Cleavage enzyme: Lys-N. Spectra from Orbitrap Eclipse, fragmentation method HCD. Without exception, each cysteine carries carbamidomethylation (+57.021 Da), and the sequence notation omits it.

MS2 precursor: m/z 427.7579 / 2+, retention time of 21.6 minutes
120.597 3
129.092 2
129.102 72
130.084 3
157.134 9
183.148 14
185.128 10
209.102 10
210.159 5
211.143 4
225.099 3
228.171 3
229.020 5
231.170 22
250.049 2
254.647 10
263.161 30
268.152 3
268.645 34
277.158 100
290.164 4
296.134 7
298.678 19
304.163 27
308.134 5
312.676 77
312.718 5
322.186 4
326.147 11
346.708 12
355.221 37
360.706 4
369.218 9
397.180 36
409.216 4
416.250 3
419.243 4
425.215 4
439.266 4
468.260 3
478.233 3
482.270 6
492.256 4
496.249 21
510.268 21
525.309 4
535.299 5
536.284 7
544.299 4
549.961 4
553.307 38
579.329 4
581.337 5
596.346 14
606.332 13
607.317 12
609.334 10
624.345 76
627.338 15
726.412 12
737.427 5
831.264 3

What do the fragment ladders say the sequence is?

Converting the precursor at m/z 427.7579 (2+) to neutral mass gives 853.501 Da.

Reading the y ions from the C-terminus, with water plus a proton (19.018) as the start:
y2 231.170: +212.152 = a gap (could be L/I + V, in either order)
y4 439.266: +208.096 = a gap (could be A + H, in either order)
y6 627.338: +188.072 = a gap (could be G + M, or S + T, in either order)
y7 726.412: +99.074 = V
MH+ exceeds the last y ion by 128.10, corresponding to K

The b-ion series, read from the N-terminus, with a start of 1.007 (one proton):
b2 228.171: +227.164 = a gap (could be K + V, in either order)
b4 416.250: +188.079 = a gap (could be G + M, or S + T, in either order)
b5 553.307: +137.057 = H
b6 624.345: +71.038 = A
b7 737.427: +113.082 = L/I
Beyond the last b ion, up to the whole peptide (MH+, less water): 99.07 = V

Reading, N- to C-terminus: KV<gap 188.079>HALV (unresolved stretches are given as masses). L stands for leucine or isoleucine, which have the same mass.

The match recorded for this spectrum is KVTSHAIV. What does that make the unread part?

188.079 Da is TS, whose residues add up to 188.080.
The whole peptide comes to 853.502 Da, against 853.501 measured.

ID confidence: 99%
Fragment assignments:
mz,ion
277.158,b5(2+)
312.676,b6(2+)
624.345,b6
553.307,b5
397.180,int TSHA
268.645,b5-NH3(2+)
304.163,b6-NH3(2+)
231.170,y2
627.338,y6
596.346,a6
606.332,b6-H2O
726.412,y7
607.317,b6-NH3
326.147,int TSH
209.102,int HA
609.334,y6-H2O
185.128,int AI
254.647,y5-H2O(2+)
369.218,b7(2+)
157.134,int AI-CO
536.284,b5-NH3
296.134,int SHA
737.427,b7
308.134,int TSH-H2O
210.159,b2-H2O
535.299,b5-H2O
425.215,int VTSH
439.266,y4
419.243,prec-NH3(2+)
525.309,a5
409.216,int SHAI
360.706,b7-NH3(2+)
322.186,int HAI
211.143,b2-NH3
268.152,b5-H2O(2+)
228.171,b2
416.250,b4
225.099,int SH